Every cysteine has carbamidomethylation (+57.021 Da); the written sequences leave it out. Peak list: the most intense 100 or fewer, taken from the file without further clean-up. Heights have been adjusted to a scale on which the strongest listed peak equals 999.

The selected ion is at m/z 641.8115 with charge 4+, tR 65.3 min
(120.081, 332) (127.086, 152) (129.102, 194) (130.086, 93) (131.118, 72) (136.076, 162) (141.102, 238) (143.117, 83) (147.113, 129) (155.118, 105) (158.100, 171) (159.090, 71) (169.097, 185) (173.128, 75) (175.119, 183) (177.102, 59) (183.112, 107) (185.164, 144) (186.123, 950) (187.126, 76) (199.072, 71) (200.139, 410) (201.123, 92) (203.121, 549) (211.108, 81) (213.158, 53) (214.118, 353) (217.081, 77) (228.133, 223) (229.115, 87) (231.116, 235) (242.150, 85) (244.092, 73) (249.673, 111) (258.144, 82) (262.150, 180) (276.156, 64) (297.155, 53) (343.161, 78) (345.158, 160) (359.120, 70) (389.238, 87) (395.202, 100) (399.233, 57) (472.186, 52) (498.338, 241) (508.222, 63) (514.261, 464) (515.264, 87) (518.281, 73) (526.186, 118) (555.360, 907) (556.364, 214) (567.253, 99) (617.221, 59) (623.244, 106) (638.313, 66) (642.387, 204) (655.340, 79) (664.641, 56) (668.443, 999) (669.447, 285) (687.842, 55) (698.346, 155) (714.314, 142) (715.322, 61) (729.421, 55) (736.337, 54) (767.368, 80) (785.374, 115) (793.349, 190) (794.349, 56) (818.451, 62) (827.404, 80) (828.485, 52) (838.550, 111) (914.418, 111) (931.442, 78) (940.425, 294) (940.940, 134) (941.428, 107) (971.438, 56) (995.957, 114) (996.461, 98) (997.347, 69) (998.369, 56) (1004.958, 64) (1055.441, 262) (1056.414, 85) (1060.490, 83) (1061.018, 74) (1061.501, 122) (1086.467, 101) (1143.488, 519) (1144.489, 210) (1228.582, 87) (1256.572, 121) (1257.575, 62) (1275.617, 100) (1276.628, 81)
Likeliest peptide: NVMVLQDENFVSKEEFHEIEK
Confidence: almost certain, 99%
Runners-up: none
PTMs: none
Calculated monoisotopic mass: 2563.2265 Da
Precursor error: -3.7 ppm
Explained intensity: 24%
Bond coverage: 12 of 20
Observed mass: 2563.217 Da
Matched peaks: a2+ = 186.12; b2+ = 214.12; imm F = 120.08; y1-H2O+ = 129.10; b3+ = 345.16; y1+ = 147.11; y6-NH3+ = 785.37; y16-NH3++ = 995.96; y7-NH3+ = 914.42; y10+ = 1275.62; y16-NH3++ 13C = 996.46; y1-NH3+ = 130.09; y3+ = 389.24; y8+ = 1060.49; y2-H2O+ = 258.14; y10+ 13C = 1276.63; y5+ = 655.34; y7+ = 931.44; a2+ 13C = 187.13; y17++ = 1061.02; y4+ = 518.28; internal DEN = 359.12; y10++ = 638.31; y2+ = 276.16; y11++ = 687.84
Probably mixed in: NLDFGIDMDSR (2+, m/z 641.79): y1+ = 175.12; b2+ = 228.13; y2+ = 262.15; b3+ = 343.16; y5+ = 623.24; y7+ = 793.35; y9+ = 1055.44

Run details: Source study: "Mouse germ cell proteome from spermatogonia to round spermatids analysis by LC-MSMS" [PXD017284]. Sample: Mus musculus. Digestion protease: trypsin. Mass spectrometer Q Exactive HF, fragmentation HCD.